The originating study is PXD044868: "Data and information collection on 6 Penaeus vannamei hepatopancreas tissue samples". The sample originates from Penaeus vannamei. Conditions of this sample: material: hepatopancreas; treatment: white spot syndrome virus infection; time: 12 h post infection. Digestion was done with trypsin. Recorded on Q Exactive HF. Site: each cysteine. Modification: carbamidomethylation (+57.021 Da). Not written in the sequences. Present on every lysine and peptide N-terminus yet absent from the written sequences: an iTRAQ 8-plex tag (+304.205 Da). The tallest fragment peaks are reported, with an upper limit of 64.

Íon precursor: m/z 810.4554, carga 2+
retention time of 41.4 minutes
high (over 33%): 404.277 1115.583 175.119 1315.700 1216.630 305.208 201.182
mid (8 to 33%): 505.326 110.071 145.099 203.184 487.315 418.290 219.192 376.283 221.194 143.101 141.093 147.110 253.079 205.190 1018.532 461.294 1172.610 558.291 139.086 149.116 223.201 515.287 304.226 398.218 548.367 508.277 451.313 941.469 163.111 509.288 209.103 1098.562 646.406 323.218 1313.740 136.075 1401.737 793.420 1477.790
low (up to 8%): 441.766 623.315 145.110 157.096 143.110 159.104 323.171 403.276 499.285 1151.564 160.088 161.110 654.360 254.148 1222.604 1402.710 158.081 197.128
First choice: VTPPQFALATDR, 0.90
Modifications: only the fixed ones
Error: -1.4 ppm
Bond coverage: 5 of 11
Observed mass: 1618.896 Da
Explained peaks: 175.12 (y1) | 323.17 (int(PPQ)) | 376.28 (a1) | 404.28 (b1) | 487.32 (b2-H2O) | 505.33 (b2) | 558.29 (y10^2) | 654.36 (int(PPQFAL)) | 793.42 (y7) | 1018.53 (y9) | 1098.56 (y10-NH3) | 1115.58 (y10) | 1216.63 (y11) | 1313.74 (b10-NH3)